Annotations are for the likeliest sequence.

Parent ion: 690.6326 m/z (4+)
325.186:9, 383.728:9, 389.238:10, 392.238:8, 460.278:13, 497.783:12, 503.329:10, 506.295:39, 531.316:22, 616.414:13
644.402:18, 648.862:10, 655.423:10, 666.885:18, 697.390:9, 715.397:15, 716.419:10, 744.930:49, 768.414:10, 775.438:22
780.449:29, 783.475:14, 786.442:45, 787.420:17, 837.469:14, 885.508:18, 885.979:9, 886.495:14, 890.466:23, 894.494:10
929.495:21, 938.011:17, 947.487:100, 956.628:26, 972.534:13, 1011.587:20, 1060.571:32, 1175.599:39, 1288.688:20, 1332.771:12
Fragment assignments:
503.329  y4
616.414  y5
956.628  y9
1332.771  y12
666.885  y12(2+)
716.419  y13(2+)
744.930  y14(2+)
780.449  y15(2+)
837.469  y16(2+)
894.494  y17(2+)
938.011  y18(2+)
715.397  b7
786.442  b8
885.508  b9
972.534  b10
885.979  y17-NH3(2+)
929.495  y18-NH3(2+)
697.390  b7-H2O
Match: TGVKDLTAVSNNAGVDNFGLGLLLRSK
Chance of being right: 0.90
Not ruled out: none close
Modifications: none
Elemental formula: C120H203N35O39
Theoretical neutral mass: 2758.4977 Da
Protein match: Succinyl-CoA:3-ketoacid coenzyme A transferase 1, mitochondrial (Oxct1, Q9D0K2)
Position in protein: 80-106
Organism: Mus musculus
Neutral mass: 2758.501 Da
Probable co-eluting peptide: KTKTPVQLDLGDMLAALEK [z=3] - y3 389.238, y4 460.278, y5 531.316, y6 644.402, y7 775.438, b7 783.475, y8 890.466, y9 947.487, b9 1011.587, y10 1060.571, y11 1175.599, y12 1288.688

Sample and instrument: The sample was obtained from Mus musculus. Experimental condition: strain: NRAS-mutated mouse melanoma cells; material: cultured melanoma cells; medium: HAM F-12 with 10% fetal bovine serum; extract: anti-ARAF immunoprecipitation, on-bead tryptic digest. Digested with trypsin. How were the spectra acquired? On Q Exactive HF-X, using HCD.